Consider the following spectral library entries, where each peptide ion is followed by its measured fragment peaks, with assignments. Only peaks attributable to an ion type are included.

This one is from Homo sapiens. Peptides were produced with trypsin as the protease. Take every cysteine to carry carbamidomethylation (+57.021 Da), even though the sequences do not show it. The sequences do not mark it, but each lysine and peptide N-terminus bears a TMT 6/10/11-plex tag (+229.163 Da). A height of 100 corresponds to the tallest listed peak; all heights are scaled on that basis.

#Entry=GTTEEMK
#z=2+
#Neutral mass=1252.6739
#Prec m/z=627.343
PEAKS
pk 230.170 100 cleaved tag
pk 231.098 1 internal TE
pk 259.197 6 a1
pk 287.192 15 b1
pk 360.245 11 a2
pk 376.276 29 y1
pk 388.239 13 b2
pk 461.293 7 a3
pk 471.275 1 b3-H2O
pk 489.288 11 b3
pk 507.317 29 y2
pk 590.336 12 a4
pk 600.321 4 b4-H2O
pk 618.332 30 b4
pk 636.357 19 y3
pk 719.376 16 a5
pk 729.366 2 b5-H2O
pk 747.373 40 b5
pk 765.404 12 y4
pk 850.419 5 a6
pk 866.451 10 y5
pk 878.409 19 b6
pk 967.500 8 y6
Certainty: 99%

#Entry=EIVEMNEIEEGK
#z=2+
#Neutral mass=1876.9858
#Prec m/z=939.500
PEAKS
pk 230.171 100 cleaved tag
pk 331.218 15 a1
pk 359.212 92 b1
pk 376.277 17 y1
pk 433.297 67 y2
pk 444.300 20 a2
pk 472.295 90 b2
pk 562.341 17 y3
pk 571.365 30 b3
pk 691.385 22 y4
pk 700.408 54 b4
pk 1074.534 31 b7
pk 1178.583 19 y8
Certainty: 99%

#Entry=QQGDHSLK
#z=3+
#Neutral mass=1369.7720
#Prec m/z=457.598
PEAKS
pk 110.072 100 H immonium
pk 225.099 5 internal HS
pk 230.170 32 cleaved tag
pk 253.091 2 internal DH
pk 330.233 6 a1
pk 358.229 19 b1
pk 376.276 33 y1
pk 398.201 1 b5(2+)
pk 486.286 3 b2
pk 489.360 22 y2
pk 543.309 8 b3
pk 576.391 28 y3
pk 658.336 51 b4
pk 713.452 2 y4
pk 795.397 2 b5
Certainty: 99%